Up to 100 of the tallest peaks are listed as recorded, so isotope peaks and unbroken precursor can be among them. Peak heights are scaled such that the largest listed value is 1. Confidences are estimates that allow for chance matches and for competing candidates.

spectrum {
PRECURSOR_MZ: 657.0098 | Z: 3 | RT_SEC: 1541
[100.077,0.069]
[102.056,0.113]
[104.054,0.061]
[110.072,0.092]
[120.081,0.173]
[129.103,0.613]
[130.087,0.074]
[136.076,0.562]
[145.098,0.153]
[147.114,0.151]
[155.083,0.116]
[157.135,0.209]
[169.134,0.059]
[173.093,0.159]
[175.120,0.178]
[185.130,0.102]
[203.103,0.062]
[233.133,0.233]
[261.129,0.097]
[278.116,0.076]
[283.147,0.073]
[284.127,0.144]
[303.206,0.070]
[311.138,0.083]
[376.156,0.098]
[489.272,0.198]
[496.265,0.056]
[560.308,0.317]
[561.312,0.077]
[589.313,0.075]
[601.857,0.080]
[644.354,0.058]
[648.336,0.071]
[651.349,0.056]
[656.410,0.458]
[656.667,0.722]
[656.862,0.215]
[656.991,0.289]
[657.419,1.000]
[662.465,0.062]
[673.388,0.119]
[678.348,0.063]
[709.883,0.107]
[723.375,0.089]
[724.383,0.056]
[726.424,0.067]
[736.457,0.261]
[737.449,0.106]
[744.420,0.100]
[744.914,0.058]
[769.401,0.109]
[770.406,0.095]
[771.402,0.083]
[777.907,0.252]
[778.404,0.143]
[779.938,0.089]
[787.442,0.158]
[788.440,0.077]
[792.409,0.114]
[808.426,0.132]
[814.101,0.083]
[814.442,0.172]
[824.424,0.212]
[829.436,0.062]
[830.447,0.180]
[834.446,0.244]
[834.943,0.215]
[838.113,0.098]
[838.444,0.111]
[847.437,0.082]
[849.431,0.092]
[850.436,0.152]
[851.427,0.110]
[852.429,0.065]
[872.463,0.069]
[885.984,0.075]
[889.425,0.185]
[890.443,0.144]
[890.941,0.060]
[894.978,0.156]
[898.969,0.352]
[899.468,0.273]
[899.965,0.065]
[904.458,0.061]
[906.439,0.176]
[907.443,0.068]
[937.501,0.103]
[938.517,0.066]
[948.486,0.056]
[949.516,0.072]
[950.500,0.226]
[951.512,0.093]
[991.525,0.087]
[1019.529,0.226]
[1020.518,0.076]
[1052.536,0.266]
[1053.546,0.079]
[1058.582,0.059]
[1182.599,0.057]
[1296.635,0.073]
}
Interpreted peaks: {"147.114": "y1", "303.206": "y3", "489.272": "y5", "560.308": "y6", "673.388": "y7", "787.442": "y8", "950.500": "y9", "777.907": "y14^2", "834.446": "y15^2", "898.969": "y16^2", "173.093": "b2", "849.431": "b7", "906.439": "b8", "1019.529": "b9", "1182.599": "b10", "1296.635": "b11", "769.401": "b14^2", "129.103": "y1-H2O", "130.087": "y1-NH3", "890.443": "y16-NH3^2", "155.083": "b2-H2O", "284.127": "b3-H2O", "889.425": "b8-NH3", "145.098": "a2", "991.525": "a9", "102.056": "immonium E", "136.076": "immonium Y", "561.312": "y6 iso1", "778.404": "y14^2 iso1", "788.440": "y8 iso1", "834.943": "y15^2 iso1", "890.941": "y16-NH3^2 iso1", "899.468": "y16^2 iso1", "899.965": "y16^2 iso2", "907.443": "b8 iso1", "951.512": "y9 iso1"}
Suggested sequence: ATELYRDGIYNLAGEGVK
Match confidence: confident
Elemental formula: C87H137N23O29
Precursor mass error: +6.2 ppm
From protein: Enolase (eno, A0A8S0W6A8)
Species: Acididesulfobacillus acetoxydans
Cleavage: one end was not made by the enzyme
Residues the ladder does not order: A1-T2, Y5-D7, G16-V17

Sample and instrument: Origin (species): Acididesulfobacillus acetoxydans. Experimental condition: strain: DSM 29876; material: cells; medium: anoxic basal medium with glycerol and yeast extract; time: mid-exponential phase; treatment: sulfate as electron acceptor (20 mM sulfate). Peptides were generated by digestion with trypsin. Recorded with HCD fragmentation (instrument: Orbitrap Exploris 480).